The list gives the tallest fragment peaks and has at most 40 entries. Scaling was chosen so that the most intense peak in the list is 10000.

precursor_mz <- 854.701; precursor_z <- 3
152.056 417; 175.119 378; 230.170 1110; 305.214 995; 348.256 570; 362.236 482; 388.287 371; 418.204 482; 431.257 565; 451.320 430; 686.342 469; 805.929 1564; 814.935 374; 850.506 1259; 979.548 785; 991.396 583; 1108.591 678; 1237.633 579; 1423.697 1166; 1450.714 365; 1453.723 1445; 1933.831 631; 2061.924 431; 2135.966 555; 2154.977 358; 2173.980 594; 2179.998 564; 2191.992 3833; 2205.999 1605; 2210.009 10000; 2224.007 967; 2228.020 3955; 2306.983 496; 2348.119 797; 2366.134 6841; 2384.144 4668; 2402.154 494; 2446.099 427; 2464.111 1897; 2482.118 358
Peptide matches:
#1 [TMTpro]-GS[Phospho]GS[Phospho]EQEGEEEEGGERK[TMTpro] (confidence 90%)
Calculated monoisotopic mass: 2561.0817 Da
Matched intensity: 13%
Taxon: Mus musculus
Precursor neutral mass: 2561.081 Da
Explained peaks: 451.320 = y1; 850.506 = y5; 979.548 = y6; 1108.591 = y7; 1237.633 = y8; 1423.697 = y10; 362.236 = b1; 431.257 = b2-H3PO4; 305.214 = tag ion

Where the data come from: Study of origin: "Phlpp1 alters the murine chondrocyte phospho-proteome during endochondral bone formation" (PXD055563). The biological source of the sample is Mus musculus. Sample conditions: material: chondrocytes; extract: phosphopeptide enriched (Fe-NTA); fraction: 09. Proteins were digested with trypsin. Recorded on Orbitrap Fusion Lumos.